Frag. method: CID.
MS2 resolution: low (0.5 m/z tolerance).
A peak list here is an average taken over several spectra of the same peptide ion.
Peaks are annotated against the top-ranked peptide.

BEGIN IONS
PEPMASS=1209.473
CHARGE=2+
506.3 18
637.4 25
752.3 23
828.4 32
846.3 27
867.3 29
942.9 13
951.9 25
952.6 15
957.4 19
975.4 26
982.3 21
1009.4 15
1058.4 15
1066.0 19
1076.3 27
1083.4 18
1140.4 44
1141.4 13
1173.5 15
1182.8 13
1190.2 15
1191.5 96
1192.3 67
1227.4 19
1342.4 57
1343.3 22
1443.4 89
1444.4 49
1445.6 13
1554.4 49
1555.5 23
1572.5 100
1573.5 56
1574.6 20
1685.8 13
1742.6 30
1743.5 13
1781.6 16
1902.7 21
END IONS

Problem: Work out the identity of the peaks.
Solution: y4 (506.3), y5 +M (637.4), y6 +D (752.3), y7 +D (867.3), y8 +D (982.3), y9 +T (1083.4), y10 +G (1140.4), y11 +S (1227.4), y12 +D (1342.4), y13 +T (1443.4), y14 +E (1572.5), y15 +I (1685.8), y16 +G (1742.6), y17 +C[+57.0215] (1902.7), y17(2+) (951.9), y18(2+) +D (1009.4), y19(2+) +L (1066.0), b8 (846.3), b9 +E (975.4), b10 +T (1076.3), b11 +D (1191.5), b17 (1781.6), y17-H2O(2+) (942.9), b8-H2O (828.4), b9-H2O (957.4), b10-H2O (1058.4), b11-H2O (1173.5), y10 13C (1141.4), b11 13C (1192.3), y12 13C (1343.3), y13 13C (1444.4), y14 13C (1573.5), y16 13C (1743.5)

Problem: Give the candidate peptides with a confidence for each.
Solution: GTELDC[+57.0215]GIETDSGTDDDMAC[+57.0215]QK, probability 0.99

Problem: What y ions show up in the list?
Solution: y4, y5, y6, y7, y8, y9, y10, y11, y12, y13, y14, y15, y16, y17, y18 and y19.

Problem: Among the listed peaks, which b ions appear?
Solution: b8, b9, b10, b11 and b17.

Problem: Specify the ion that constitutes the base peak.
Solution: That's y14 at m/z 1572.5, in other words the last 14 residues (ETDSGTDDDMACQK), charge 1+.

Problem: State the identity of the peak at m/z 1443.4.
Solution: mz=1443.4; ion=y13; description=the last 13 residues (TDSGTDDDMACQK), charge 1+